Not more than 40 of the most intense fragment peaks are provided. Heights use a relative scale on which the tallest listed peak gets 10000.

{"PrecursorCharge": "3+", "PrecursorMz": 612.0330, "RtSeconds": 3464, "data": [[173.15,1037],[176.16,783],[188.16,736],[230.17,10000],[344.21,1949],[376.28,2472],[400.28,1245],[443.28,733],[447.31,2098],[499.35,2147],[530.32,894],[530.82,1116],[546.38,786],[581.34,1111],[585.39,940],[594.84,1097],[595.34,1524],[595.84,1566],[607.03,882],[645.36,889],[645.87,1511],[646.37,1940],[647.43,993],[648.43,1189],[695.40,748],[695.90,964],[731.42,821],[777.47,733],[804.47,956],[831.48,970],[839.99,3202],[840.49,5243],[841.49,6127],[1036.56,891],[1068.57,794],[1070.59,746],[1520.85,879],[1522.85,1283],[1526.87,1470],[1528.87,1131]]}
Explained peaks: y1 = 376.28, y2 = 447.31, y3 = 546.38, y4 = 647.43, b1 = 344.21, b2 = 443.28, cleaved tag = 230.17
Peptide matches:
1) (tmt)-NVK(tmt)EEETVAK(tmt) (fairly confident)
Modified residues: a TMT 6/10/11-plex tag on the N-terminus, a TMT 6/10/11-plex tag on K3 and a TMT 6/10/11-plex tag on K10 | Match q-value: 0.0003 | Source protein: Small ribosomal subunit protein eS8A (RPS8A, P0CX39) | Residues: 126-135 | Protein's organism: Saccharomyces cerevisiae | Precursor neutral mass: 1833.077 Da | Residues the ladder does not order: K3-E6

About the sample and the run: The specimen is from Saccharomyces cerevisiae. Recorded for this sample: strain: BY4743 (diploid); material: isolated nuclei. Peptides were generated by digestion with trypsin. Data acquired on Q Exactive.